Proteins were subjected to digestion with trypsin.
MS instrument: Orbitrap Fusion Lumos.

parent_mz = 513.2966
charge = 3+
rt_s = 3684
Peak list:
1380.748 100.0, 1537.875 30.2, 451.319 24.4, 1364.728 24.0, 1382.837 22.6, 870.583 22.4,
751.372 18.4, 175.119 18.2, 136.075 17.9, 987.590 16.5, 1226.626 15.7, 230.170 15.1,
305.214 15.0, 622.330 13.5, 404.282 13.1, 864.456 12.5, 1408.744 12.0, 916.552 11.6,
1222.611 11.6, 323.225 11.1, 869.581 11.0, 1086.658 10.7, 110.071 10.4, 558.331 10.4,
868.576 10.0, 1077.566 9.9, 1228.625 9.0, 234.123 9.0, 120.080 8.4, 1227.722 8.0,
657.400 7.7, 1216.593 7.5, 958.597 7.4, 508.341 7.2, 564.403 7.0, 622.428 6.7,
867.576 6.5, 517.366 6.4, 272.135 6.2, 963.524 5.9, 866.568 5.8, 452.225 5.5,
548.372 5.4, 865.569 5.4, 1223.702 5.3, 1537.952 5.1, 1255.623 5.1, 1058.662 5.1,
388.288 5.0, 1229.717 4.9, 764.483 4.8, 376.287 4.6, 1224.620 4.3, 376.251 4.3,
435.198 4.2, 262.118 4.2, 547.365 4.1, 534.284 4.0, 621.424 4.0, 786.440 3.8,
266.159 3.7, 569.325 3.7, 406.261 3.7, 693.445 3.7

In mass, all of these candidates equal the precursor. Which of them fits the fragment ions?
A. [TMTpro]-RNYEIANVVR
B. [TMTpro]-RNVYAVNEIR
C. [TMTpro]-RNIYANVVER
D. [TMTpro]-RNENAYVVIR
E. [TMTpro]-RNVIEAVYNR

(E)

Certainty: 99%
Interpreted peaks: {"136.075": "imm(Y)", "175.119": "y1+", "272.135": "y2-NH3+", "305.214": "cleaved tag", "435.198": "y3-NH3+", "452.225": "y3+", "547.365": "a2+", "558.331": "b2-NH3+", "622.330": "y5+", "657.400": "b3-NH3+", "751.372": "y6+", "864.456": "y7+", "916.552": "b5+", "963.524": "y8+", "987.590": "b6+", "1058.662": "a7+", "1077.566": "y9+", "1086.658": "b7+", "1537.875": "parent+"}